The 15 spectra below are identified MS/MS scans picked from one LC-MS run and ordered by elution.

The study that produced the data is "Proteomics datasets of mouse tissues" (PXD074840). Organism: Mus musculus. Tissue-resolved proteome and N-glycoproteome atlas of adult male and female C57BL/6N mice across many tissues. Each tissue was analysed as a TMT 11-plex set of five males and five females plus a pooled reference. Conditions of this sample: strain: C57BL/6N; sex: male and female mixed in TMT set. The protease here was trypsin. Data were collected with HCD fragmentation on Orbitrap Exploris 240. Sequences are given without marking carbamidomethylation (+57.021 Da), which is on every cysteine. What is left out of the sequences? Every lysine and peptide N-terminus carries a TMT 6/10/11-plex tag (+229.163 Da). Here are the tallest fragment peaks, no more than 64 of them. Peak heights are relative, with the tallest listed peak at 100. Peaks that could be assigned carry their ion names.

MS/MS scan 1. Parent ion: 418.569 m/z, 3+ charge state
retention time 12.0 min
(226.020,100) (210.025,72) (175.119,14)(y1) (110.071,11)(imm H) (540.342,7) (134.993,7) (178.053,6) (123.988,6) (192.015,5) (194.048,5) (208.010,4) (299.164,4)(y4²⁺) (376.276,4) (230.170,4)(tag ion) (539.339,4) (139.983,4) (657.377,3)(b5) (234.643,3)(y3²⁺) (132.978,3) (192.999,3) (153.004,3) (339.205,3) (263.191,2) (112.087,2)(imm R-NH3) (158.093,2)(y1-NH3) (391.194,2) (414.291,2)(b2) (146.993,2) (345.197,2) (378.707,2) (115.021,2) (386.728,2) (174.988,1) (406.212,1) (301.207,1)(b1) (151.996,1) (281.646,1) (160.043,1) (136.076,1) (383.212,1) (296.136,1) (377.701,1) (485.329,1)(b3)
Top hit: AIAGDEHRR
Estimated confidence: 90%
Other contenders: none found
PTMs: only the fixed ones | Calculated mass: 1252.6839 Da | Intensity explained: 16%

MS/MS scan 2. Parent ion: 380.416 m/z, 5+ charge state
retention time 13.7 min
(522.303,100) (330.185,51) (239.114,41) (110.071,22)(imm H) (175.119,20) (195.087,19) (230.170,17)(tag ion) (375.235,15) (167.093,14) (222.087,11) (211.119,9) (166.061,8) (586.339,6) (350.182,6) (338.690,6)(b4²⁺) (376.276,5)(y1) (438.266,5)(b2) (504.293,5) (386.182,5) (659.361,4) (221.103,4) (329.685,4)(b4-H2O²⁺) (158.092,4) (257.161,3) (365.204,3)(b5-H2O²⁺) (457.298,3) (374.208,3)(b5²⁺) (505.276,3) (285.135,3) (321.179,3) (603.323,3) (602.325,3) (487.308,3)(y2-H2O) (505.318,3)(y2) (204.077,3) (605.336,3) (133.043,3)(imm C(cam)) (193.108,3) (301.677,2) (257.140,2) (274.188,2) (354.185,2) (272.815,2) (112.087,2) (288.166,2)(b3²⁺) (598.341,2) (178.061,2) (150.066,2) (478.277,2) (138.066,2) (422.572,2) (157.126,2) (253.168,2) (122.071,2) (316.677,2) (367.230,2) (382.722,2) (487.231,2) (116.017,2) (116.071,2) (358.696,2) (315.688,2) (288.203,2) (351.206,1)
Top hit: AHHTACKEEK
Estimated confidence: 90%
Other contenders: none found
PTMs: only the fixed ones | Calculated mass: 1897.0449 Da | Intensity explained: 16%

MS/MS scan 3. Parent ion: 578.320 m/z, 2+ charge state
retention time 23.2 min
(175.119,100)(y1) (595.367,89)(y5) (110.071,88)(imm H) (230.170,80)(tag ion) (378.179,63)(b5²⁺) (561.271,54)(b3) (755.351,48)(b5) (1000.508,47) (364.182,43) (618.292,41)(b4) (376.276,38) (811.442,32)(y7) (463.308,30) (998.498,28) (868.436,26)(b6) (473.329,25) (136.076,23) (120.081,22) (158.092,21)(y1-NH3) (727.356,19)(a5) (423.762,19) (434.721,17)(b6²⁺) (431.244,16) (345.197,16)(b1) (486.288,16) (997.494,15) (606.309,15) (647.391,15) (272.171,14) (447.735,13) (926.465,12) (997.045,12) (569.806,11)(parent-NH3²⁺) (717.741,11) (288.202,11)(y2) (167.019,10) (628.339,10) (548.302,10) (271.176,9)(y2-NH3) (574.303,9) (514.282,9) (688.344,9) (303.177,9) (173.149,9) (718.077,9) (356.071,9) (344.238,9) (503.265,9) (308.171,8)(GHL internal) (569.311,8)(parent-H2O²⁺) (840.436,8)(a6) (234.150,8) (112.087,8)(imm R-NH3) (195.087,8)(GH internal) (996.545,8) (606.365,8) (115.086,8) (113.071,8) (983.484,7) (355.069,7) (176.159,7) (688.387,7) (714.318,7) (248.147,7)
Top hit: DTDGHLIR
Estimated confidence: 99%
Other contenders: none found
PTMs: only the fixed ones | Calculated mass: 1154.6247 Da | Intensity explained: 56%

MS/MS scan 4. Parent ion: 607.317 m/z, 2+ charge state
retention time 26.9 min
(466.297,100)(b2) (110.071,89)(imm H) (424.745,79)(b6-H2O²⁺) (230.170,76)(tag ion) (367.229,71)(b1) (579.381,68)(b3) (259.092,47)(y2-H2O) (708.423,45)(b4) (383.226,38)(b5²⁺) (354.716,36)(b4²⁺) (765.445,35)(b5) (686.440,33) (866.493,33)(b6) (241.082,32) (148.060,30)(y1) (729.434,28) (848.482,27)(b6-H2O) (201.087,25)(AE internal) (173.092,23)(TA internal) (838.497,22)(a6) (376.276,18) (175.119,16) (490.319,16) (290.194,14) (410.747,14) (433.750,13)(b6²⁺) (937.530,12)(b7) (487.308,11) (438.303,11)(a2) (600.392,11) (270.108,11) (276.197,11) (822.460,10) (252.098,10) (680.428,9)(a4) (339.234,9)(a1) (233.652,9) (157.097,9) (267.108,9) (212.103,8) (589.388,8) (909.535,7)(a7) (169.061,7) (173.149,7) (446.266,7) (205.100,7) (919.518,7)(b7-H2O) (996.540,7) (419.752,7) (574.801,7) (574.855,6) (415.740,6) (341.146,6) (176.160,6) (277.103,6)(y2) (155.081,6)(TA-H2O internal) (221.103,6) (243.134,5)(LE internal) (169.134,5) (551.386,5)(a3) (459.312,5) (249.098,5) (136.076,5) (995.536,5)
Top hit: HVLEGTAEE
Estimated confidence: 99%
Other contenders: none found
PTMs: only the fixed ones | Calculated mass: 1212.6189 Da | Intensity explained: 71%

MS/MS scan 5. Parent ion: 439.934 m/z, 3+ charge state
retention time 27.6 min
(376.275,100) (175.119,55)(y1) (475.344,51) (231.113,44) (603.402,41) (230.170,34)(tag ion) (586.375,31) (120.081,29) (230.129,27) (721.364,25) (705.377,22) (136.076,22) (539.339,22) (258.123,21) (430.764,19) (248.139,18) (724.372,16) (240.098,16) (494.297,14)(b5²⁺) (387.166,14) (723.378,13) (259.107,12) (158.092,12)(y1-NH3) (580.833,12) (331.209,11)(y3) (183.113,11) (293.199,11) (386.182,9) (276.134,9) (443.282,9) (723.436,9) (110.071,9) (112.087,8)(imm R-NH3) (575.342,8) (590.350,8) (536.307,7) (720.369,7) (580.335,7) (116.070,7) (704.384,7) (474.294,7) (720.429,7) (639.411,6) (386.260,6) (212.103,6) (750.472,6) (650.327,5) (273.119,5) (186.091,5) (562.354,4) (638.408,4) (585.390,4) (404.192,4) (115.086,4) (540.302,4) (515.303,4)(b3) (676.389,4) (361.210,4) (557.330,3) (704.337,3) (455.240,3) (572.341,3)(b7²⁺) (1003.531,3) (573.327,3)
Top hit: IGDKDVGR
Estimated confidence: 85%
Other contenders: something unlisted (15%)
PTMs: only the fixed ones | Calculated mass: 1316.7818 Da | Intensity explained: 16%

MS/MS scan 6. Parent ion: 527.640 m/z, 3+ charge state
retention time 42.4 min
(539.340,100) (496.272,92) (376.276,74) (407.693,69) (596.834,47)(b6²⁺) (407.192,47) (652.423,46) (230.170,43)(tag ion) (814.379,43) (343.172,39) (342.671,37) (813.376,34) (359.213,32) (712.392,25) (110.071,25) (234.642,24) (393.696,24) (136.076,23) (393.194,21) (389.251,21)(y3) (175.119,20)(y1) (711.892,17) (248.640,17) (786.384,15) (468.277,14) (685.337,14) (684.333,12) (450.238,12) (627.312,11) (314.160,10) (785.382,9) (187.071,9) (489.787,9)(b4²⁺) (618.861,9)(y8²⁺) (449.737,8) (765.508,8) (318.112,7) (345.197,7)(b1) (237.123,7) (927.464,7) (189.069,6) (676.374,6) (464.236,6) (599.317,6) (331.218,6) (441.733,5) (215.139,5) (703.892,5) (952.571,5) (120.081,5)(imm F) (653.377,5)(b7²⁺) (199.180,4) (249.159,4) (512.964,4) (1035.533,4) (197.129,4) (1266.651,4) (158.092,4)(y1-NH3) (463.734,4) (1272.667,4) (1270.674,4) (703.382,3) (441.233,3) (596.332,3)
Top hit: DFEKVDLTR
Estimated confidence: 90%
Other contenders: none found
PTMs: only the fixed ones | Calculated mass: 1579.8976 Da | Intensity explained: 14%
Apparently also in the isolation window: EHMGEILYK (3+, m/z 526.63): 376.276 [y1], 496.272 [b2], 539.340 [y2], 627.312 [b3], 652.423 [y3], 684.333 [b4], 765.508 [y4], 813.376 [b5]

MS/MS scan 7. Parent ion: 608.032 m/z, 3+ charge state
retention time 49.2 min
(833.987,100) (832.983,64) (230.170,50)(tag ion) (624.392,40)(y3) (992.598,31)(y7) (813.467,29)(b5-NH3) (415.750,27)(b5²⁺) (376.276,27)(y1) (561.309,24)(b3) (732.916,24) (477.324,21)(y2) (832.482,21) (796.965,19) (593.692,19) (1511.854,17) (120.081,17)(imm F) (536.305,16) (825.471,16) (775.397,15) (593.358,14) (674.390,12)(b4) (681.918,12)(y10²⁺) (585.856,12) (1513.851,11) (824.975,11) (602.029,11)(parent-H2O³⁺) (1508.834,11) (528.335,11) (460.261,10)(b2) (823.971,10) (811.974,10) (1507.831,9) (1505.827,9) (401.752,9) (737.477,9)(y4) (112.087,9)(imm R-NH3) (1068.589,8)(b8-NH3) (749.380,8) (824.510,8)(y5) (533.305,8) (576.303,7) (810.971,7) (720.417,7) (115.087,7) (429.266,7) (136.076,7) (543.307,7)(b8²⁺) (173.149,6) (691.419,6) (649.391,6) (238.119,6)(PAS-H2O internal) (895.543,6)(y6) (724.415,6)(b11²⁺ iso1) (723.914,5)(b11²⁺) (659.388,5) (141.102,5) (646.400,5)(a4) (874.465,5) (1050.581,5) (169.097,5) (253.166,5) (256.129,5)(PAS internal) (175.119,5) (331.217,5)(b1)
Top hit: TETIRPASIFTK
Estimated confidence: 99%
Other contenders: none found
PTMs: only the fixed ones | Calculated mass: 1821.0766 Da | Intensity explained: 42%
Apparently also in the isolation window: AM(+15.99)GAAQVVVTDLSASR (3+, m/z 607.66): 175.119 [y1], 533.305 [y5], 576.303 [b4], 749.380 [y7], 775.397 [b6], 874.465 [b7]

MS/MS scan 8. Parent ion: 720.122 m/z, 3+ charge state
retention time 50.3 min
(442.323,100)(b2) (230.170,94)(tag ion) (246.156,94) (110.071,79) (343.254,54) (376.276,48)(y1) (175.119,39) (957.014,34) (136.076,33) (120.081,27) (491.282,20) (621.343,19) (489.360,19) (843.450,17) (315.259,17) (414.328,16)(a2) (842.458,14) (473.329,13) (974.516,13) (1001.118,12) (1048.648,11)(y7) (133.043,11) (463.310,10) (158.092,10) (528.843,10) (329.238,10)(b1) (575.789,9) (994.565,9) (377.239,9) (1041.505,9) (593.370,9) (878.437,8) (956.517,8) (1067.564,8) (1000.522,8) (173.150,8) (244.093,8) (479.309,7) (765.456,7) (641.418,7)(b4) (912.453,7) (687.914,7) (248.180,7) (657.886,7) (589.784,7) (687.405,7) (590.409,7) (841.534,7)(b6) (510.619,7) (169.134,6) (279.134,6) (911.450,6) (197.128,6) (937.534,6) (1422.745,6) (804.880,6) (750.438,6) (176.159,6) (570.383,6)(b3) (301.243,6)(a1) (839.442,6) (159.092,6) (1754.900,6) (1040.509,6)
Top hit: VLQATVVAVGSGGKGK
Estimated confidence: 90%
Other contenders: none found
PTMs: only the fixed ones | Calculated mass: 2157.3454 Da | Intensity explained: 28%

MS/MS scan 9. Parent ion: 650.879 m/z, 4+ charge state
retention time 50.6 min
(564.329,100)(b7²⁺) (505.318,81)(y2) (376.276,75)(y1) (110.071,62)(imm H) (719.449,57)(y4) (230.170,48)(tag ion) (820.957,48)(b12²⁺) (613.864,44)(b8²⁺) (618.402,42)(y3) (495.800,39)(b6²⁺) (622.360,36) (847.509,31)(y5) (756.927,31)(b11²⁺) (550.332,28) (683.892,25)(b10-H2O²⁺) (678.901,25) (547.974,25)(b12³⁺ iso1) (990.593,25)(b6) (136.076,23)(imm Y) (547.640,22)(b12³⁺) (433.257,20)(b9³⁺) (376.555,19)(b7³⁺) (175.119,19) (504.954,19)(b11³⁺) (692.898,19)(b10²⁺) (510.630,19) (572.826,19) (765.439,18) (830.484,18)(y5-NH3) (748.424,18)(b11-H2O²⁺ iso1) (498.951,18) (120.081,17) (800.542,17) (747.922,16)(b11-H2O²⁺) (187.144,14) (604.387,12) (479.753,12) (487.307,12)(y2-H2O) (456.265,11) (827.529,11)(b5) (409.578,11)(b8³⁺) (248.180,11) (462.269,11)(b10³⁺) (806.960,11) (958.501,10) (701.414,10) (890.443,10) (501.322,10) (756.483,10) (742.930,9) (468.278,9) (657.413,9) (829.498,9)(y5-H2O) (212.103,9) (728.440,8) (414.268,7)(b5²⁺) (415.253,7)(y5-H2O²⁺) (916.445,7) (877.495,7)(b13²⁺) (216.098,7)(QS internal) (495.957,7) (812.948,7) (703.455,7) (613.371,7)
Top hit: RQSLIYHVASQQIQTLEK
Estimated confidence: 99%
Other contenders: none found
PTMs: only the fixed ones | Calculated mass: 2599.4852 Da | Intensity explained: 70%

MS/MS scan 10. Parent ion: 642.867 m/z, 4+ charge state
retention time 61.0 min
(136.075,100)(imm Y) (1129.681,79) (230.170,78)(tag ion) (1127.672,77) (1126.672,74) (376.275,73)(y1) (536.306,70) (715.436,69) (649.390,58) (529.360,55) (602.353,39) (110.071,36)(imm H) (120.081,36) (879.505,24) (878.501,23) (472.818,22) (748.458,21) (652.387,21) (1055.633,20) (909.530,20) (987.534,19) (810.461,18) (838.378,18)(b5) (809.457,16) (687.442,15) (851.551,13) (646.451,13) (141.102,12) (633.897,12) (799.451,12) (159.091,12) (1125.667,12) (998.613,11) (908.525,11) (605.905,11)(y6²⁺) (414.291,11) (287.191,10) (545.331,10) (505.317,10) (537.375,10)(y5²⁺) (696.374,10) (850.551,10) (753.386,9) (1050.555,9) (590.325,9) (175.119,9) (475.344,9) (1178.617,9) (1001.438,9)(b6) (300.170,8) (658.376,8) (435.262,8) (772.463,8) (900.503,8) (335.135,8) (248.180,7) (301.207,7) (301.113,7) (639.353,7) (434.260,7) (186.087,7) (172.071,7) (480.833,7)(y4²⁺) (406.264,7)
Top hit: TDYDNYIMIHLINKK
Estimated confidence: 90%
Other contenders: none found
PTMs: only the fixed ones | Calculated mass: 2567.4390 Da | Intensity explained: 24%

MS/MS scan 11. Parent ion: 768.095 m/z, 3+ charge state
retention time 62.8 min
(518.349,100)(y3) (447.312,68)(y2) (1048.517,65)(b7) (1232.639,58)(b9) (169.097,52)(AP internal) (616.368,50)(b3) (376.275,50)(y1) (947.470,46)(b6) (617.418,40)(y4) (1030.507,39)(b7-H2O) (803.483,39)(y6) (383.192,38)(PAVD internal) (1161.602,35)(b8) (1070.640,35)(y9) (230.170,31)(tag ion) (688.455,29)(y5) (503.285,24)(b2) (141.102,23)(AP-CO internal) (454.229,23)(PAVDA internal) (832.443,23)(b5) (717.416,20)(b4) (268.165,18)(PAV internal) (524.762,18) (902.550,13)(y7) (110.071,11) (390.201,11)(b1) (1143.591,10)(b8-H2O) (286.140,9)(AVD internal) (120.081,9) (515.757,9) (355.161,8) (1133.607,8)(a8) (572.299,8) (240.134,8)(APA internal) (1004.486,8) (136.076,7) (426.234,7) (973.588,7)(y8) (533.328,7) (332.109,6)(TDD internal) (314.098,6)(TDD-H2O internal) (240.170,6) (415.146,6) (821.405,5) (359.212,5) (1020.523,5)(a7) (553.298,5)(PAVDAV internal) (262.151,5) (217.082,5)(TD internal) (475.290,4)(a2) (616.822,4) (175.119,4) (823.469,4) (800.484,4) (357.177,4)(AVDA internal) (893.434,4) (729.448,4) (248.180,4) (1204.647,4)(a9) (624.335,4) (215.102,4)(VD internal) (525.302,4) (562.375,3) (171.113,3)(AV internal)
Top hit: CIITDDTLAPAVDAVAAK
Estimated confidence: 99%
Other contenders: none found
PTMs: only the fixed ones | Calculated mass: 2301.2656 Da | Intensity explained: 87%

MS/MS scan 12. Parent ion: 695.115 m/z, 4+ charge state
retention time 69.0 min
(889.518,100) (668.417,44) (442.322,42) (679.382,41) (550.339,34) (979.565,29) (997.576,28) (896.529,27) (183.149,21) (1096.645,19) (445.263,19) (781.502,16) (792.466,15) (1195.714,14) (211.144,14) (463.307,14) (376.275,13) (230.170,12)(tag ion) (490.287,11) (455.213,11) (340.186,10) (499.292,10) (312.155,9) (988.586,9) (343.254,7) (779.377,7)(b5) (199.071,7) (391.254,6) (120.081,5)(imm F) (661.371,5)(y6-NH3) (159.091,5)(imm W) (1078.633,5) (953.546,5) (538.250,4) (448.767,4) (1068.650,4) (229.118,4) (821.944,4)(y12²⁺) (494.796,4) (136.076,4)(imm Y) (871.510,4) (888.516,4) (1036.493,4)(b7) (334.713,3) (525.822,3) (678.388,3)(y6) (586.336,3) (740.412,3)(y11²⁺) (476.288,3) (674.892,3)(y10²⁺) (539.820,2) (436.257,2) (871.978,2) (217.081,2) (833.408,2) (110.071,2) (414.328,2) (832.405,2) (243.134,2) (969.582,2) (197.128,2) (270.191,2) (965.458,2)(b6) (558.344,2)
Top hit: EFGTDWAVYMTKPDGTFVVR
Estimated confidence: 90%
Other contenders: none found
PTMs: only the fixed ones | Calculated mass: 2776.4300 Da | Intensity explained: 8%
Apparently also in the isolation window: LVPELDTVVPLESSK (3+, m/z 695.41): 376.275 [y1], 442.322 [b2], 463.307 [y2], 550.339 [y3], 668.417 [b4], 679.382 [y4], 781.502 [b5], 792.466 [y5], 889.518 [y6], 896.529 [b6], 988.586 [y7], 997.576 [b7], 1096.645 [b8], 1195.714 [b9]

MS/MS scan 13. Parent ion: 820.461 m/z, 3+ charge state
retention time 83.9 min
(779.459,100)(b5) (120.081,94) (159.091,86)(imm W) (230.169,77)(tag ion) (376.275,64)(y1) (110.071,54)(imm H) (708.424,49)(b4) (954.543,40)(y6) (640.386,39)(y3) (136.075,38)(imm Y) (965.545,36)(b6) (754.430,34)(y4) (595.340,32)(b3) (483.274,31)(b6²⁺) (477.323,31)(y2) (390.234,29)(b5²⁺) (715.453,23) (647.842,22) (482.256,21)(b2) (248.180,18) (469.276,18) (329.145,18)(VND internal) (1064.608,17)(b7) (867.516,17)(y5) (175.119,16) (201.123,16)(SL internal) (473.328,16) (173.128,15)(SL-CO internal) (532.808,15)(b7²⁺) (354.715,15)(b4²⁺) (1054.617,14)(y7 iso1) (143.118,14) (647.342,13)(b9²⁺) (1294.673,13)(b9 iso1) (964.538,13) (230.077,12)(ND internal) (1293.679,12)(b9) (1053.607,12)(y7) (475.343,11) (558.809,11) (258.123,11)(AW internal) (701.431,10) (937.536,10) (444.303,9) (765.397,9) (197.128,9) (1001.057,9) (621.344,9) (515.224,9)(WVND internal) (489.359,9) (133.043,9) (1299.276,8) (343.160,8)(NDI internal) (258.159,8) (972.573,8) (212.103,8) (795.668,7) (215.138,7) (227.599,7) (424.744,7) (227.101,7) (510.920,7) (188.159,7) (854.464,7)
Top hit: HDIIAWVNDIVSLNYTK
Estimated confidence: 99%
Other contenders: none found
PTMs: only the fixed ones | Calculated mass: 2458.3626 Da | Intensity explained: 70%

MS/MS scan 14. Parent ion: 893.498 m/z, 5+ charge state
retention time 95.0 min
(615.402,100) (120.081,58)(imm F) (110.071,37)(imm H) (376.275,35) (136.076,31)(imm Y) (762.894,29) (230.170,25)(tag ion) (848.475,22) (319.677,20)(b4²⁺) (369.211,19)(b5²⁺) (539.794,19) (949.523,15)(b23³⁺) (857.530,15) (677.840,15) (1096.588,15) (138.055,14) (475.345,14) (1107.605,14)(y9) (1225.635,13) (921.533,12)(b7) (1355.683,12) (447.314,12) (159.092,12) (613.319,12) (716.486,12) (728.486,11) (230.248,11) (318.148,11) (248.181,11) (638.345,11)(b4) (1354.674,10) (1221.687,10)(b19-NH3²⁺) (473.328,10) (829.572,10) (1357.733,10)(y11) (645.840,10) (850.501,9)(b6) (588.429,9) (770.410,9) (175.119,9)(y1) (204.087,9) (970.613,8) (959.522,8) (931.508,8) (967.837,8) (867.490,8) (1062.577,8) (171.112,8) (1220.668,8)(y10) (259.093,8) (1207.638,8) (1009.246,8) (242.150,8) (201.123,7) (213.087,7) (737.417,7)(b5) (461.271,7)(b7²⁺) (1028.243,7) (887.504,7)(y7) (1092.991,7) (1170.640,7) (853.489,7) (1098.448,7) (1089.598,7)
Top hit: GHVDVLAPTVQELAALEKEAQTSFLHLGYLPNQLFR
Estimated confidence: 90%
Other contenders: none found
PTMs: only the fixed ones | Calculated mass: 4462.4419 Da | Intensity explained: 34%

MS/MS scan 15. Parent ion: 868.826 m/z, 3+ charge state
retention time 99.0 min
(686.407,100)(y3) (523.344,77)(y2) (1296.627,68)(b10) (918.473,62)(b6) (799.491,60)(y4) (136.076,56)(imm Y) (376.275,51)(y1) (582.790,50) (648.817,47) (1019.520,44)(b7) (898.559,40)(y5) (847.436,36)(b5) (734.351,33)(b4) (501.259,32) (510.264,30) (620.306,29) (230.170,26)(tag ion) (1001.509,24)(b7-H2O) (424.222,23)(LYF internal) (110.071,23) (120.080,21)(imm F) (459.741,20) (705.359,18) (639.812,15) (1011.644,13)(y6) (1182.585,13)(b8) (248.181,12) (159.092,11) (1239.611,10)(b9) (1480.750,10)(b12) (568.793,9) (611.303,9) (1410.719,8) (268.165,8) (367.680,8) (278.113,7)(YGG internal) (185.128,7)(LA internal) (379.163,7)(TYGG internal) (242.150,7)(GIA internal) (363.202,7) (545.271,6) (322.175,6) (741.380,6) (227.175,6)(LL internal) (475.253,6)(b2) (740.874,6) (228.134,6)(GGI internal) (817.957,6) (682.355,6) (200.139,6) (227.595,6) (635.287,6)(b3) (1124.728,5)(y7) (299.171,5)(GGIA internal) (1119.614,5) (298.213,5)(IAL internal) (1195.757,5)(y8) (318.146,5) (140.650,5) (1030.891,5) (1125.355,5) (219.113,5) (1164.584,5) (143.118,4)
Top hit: MNCVLATYGGIALLVLYFK
Estimated confidence: 99%
Other contenders: none found
PTMs: only the fixed ones | Calculated mass: 2603.4625 Da | Intensity explained: 67%